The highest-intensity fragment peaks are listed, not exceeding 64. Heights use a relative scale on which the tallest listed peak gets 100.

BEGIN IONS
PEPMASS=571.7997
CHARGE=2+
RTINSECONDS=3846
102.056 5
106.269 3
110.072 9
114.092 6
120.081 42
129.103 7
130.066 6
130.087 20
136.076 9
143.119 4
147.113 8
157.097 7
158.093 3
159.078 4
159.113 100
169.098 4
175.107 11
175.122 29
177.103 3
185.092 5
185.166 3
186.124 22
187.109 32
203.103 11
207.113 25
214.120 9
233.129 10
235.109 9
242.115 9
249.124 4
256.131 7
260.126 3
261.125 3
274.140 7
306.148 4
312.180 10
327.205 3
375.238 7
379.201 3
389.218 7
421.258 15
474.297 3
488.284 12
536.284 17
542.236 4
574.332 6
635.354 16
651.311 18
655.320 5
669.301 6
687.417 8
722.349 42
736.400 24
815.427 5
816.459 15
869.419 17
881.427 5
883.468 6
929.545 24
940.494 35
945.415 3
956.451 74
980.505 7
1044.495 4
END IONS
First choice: TTGFTFVVDR [very strong]
Chemical formula: C52H79N13O16
Calculated monoisotopic mass: 1141.5768 Da
Precursor error: +7.1 ppm
Bonds covered: 7 of 9
Species: Homo sapiens
Fragment ions: 120.081 is immonium F, 158.093 is y1-NH3, 175.107 is a2, 175.122 is y1, 185.092 is b2-H2O, 203.103 is b2, 242.115 is b3-H2O, 260.126 is b3, 306.148 is int TGF, 389.218 is y3, 488.284 is y4, 635.354 is y5, 655.320 is b6, 736.400 is y6, 883.468 is y7, 940.494 is y8
Probably co-isolated: NVLELSNVVR, 2+, precursor 571.83. Ions: 214.120 is b2, 327.205 is b3, 574.332 is y5, 687.417 is y6, 816.459 is y7, 929.545 is y8

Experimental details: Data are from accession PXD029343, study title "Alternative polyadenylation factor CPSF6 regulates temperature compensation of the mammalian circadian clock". Sample source (organism): Homo sapiens. Experimental condition: strain: U-2 OS; material: cells. Cleaved with trypsin. The peptide ions were fragmented by HCD; the mass spectrometer was Q Exactive HF.